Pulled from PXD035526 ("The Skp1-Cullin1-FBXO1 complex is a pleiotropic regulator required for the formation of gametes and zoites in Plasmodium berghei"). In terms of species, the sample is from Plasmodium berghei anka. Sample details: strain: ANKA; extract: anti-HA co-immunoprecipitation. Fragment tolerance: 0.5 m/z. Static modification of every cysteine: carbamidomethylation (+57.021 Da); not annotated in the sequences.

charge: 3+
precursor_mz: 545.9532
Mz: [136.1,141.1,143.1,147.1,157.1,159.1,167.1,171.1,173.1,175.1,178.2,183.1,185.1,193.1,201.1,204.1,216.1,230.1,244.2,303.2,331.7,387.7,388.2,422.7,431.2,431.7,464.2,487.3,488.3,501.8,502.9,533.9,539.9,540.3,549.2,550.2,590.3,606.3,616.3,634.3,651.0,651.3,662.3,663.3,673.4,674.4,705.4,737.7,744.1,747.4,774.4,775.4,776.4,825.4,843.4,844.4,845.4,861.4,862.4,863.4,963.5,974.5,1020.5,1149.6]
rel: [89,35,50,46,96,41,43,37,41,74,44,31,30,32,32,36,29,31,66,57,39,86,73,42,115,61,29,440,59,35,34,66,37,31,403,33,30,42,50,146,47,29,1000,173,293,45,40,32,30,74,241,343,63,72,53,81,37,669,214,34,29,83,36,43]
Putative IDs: {"SYANLLIKPFFS(ph)R": 0.60}
Observed mass: 1634.838 Da
Fragment matches: [(136.1, "Y immonium"), (157.1, "y1-H2O"), (175.1, "y1"), (244.2, "y2-H3PO4"), (331.7, "b6(2+)"), (388.2, "b7(2+)"), (431.2, "y6(2+)"), (549.2, "b5"), (550.2, "b5 M+1"), (634.3, "a6"), (662.3, "b6"), (663.3, "b6 M+1"), (775.4, "b7"), (776.4, "b7 M+1"), (844.4, "y6-NH3"), (845.4, "y6-NH3 M+1"), (861.4, "y6"), (862.4, "y6 M+1"), (974.5, "y7")]